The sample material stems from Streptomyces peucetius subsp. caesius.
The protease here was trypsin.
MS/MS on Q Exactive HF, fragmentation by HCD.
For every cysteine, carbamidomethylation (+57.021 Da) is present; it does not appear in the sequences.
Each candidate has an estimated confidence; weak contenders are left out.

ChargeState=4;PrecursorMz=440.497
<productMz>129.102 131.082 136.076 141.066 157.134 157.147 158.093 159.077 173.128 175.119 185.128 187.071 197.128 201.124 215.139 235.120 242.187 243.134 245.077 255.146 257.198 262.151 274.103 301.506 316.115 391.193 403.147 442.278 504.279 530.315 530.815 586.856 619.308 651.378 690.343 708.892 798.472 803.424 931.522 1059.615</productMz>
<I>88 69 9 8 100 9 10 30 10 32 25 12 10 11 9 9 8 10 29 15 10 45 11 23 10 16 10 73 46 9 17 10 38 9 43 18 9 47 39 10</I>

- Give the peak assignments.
  131.08 is int(SA-CO), 141.07 is int(SA-H2O), 157.13 is a2, 158.09 is y1-NH3, 159.08 is int(SA), 173.13 is int(LS-CO), 175.12 is y1, 185.13 is b2, 187.07 is int(AD), 201.12 is int(LS), 215.14 is int(EI-CO), 242.19 is int(IK), 243.13 is int(EI), 245.08 is int(DE), 257.20 is int(KK), 262.15 is y2, 274.10 is int(SAD), 316.12 is int(ADE), 391.19 is y3, 403.15 is int(SADE), 504.28 is y4, 530.32 is y9 2+, 586.86 is y10 2+, 619.31 is y5, 651.38 is y11 2+, 690.34 is y6, 708.89 is y12 2+, 803.42 is y7, 931.52 is y8, 1059.62 is y9

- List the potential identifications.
  ALSADEIKKLADLESR
Probability correct: 99%

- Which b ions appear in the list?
  b2.

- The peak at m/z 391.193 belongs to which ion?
  That peak, m/z 391.193, is y3: the last 3 residues (ESR), charge 1+.